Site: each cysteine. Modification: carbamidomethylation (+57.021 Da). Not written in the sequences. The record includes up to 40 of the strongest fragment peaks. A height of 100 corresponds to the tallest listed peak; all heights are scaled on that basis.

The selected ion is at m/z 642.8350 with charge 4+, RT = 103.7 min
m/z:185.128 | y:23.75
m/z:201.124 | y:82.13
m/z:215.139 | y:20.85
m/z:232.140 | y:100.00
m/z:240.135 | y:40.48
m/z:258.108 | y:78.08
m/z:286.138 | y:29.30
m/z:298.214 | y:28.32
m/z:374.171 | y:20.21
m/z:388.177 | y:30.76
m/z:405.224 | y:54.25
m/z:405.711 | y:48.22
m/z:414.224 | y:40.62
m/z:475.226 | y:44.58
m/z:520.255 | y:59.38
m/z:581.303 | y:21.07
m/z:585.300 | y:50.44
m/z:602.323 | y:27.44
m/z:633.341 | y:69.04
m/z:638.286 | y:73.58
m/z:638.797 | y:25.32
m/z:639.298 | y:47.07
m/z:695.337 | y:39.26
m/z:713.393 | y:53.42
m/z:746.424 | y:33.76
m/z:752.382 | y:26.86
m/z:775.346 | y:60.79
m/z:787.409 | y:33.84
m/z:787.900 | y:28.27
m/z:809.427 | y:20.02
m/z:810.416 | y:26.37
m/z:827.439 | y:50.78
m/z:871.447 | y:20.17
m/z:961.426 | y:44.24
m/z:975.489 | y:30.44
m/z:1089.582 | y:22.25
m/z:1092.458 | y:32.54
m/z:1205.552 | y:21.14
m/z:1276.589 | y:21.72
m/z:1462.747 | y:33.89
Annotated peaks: {"y_2": 232.14, "y_5": 475.23, "y_6": 638.29, "y_7": 775.35, "y_7++": 388.18, "y_8": 961.43, "y_9": 1092.46, "y_10": 1205.55, "y_11": 1276.59, "y_11++": 638.80, "y_12++": 695.34, "y_14++": 787.41, "y_16++": 871.45, "y_16+++": 581.30, "b_5": 585.30, "b_6": 713.39, "b_7": 827.44, "b_7++": 414.22, "b_7-H2O": 809.43, "b_7-NH3": 810.42, "b_7-NH3++": 405.71, "internal AL": 185.13, "internal PAA": 240.14, "internal ALL": 298.21}
Proposed peptides:
  ERDALKNPAALLALMWHYAGDGR (99%)
Modifications: none; Formula: C114H178N34O32S; Calculated monoisotopic mass: 2567.3067 Da; Precursor error: +1.6 ppm; Backbone bonds with an ion: 13 of 22; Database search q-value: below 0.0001; Source protein: Glucose-6-phosphate isomerase (pgi, Q1CX51); Position in protein: 273-295; Organism: Myxococcus xanthus

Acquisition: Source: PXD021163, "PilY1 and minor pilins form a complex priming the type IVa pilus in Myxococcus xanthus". Source species: Myxococcus xanthus DK 1622. Sample details: strain: DK1622 derivative. Protein digestion was performed with trypsin. The mass spectrometer used for acquisition was Q Exactive.